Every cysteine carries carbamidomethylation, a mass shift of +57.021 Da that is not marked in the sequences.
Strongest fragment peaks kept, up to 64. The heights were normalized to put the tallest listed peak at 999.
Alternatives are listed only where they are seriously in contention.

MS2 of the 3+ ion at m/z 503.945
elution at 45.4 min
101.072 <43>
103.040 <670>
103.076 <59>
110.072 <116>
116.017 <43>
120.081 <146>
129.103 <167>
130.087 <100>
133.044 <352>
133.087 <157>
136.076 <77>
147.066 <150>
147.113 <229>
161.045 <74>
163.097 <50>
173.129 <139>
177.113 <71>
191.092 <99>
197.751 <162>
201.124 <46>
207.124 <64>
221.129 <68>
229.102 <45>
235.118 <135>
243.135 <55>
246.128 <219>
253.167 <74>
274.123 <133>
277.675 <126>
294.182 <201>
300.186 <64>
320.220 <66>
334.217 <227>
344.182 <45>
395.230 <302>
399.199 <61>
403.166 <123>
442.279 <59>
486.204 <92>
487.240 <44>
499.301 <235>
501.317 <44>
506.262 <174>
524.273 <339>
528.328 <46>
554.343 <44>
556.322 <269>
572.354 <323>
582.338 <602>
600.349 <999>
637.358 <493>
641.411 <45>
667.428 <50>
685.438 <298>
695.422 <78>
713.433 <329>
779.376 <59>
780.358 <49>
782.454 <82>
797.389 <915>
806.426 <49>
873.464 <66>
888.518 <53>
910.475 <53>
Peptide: LRTAGTICLETFK 99%
Modifications: only the fixed ones; Formula: C66H112N18O20S
Fragment assignments: 147.113 is y1, 294.182 is y2, 395.230 is y3, 524.273 is y4, 637.358 is y5, 797.389 is y6, 399.199 is y6^2, 910.475 is y7, 506.262 is y8^2, 442.279 is b4, 499.301 is b5, 600.349 is b6, 713.433 is b7, 873.464 is b8, 129.103 is y1-H2O, 130.087 is y1-NH3, 779.376 is y6-H2O, 780.358 is y6-NH3, 253.167 is b2-NH3, 582.338 is b6-H2O, 695.422 is b7-H2O, 572.354 is a6, 685.438 is a7, 243.135 is LE internal, 246.128 is IC-CO internal, 274.123 is IC internal, 344.182 is LET internal, 403.166 is CLE internal, 120.081 is immonium F, 133.044 is immonium C(cam)

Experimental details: Sample from Homo sapiens. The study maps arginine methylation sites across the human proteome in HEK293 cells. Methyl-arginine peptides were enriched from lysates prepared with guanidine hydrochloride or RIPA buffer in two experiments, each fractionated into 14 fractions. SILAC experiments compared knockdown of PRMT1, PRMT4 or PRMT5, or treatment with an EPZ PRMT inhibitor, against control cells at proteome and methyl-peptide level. Sample conditions: strain: HEK293; material: cells; fraction: 14. Digestion of the proteins employed trypsin. The data were collected using HCD fragmentation.